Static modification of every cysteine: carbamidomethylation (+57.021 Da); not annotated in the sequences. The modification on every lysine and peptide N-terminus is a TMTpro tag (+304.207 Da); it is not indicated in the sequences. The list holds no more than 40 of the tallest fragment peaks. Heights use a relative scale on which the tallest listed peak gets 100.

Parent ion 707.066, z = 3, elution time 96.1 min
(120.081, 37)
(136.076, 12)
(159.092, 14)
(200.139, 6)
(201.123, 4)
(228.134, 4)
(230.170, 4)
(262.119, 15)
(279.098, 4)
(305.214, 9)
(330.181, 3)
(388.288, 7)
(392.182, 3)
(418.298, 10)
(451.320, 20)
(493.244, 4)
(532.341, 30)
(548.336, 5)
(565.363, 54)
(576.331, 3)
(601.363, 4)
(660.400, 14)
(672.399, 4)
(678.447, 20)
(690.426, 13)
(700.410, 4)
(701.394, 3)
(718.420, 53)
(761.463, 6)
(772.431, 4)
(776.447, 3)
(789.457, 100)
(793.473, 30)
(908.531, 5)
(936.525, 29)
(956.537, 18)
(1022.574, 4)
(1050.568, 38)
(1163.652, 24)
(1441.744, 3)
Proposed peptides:
#1 LNWAFNLYDINK (0.99)
Molecular formula: C88[13C]14H153N19[15N]4O25
Monoisotopic mass: 2118.1759 Da
Matched intensity: 93%
Cleavages seen: 11 of 11
Organism: Rattus norvegicus
Measured neutral mass: 2118.176 Da
Residues the ladder does not order: none
Peak annotations:
m/z 120.081: imm. F
m/z 136.076: imm. Y
m/z 159.092: imm. W
m/z 200.139: int NL-CO
m/z 228.134: int NL
m/z 262.119: int FN
m/z 279.098: int YD
m/z 305.214: intact tag
m/z 392.182: int LYD
m/z 418.298: b1
m/z 451.320: y1
m/z 532.341: b2
m/z 548.336: y2-NH3
m/z 565.363: y2
m/z 678.447: y3
m/z 690.426: a3
m/z 700.410: b3-H2O
m/z 701.394: y9²⁺
m/z 718.420: b3
m/z 761.463: a4
m/z 772.431: b4-NH3
m/z 776.447: y4-NH3
m/z 789.457: b4
m/z 793.473: y4
m/z 908.531: a5
m/z 936.525: b5
m/z 956.537: y5
m/z 1022.574: a6
m/z 1050.568: b6
m/z 1163.652: b7
m/z 1441.744: b9

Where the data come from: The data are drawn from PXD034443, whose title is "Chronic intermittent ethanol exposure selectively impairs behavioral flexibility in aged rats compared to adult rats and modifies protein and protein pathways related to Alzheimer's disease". The sample was sourced from Rattus norvegicus. Protease used: trypsin. Instrument used: Q Exactive HF.